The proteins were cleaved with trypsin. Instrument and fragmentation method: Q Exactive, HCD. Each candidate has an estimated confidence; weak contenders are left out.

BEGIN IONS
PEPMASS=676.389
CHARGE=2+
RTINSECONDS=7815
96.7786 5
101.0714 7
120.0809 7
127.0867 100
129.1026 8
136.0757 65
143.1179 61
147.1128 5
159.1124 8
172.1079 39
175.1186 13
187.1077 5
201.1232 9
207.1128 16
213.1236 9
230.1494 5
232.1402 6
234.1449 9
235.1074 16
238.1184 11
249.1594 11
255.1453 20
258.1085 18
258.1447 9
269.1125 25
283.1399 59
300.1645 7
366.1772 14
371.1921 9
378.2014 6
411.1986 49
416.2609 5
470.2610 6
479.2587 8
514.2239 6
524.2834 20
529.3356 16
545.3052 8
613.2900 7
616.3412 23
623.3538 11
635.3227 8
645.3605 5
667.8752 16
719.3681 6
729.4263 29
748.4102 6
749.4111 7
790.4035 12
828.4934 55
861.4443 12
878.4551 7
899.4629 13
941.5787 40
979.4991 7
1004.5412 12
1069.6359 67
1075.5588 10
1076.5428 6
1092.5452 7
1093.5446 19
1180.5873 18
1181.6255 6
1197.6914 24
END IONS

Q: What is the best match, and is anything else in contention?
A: {"[+57.0215]-PQQIVIAEQLR": "probable"}

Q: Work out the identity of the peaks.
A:
| m/z | ion |
|---|---|
| 101.07 | imm(Q) |
| 127.09 | a1 |
| 175.12 | y1 |
| 255.15 | a2 |
| 258.11 | int EQ |
| 283.14 | b2 |
| 300.16 | y5-NH3^2 |
| 371.19 | int EQL |
| 411.20 | b3 |
| 416.26 | y3 |
| 524.28 | b4 |
| 545.31 | y4 |
| 616.34 | y5 |
| 623.35 | b5 |
| 667.88 | prec-NH3^2 |
| 729.43 | y6 |
| 828.49 | y7 |
| 941.58 | y8 |
| 1069.64 | y9 |
| 1197.69 | y10 |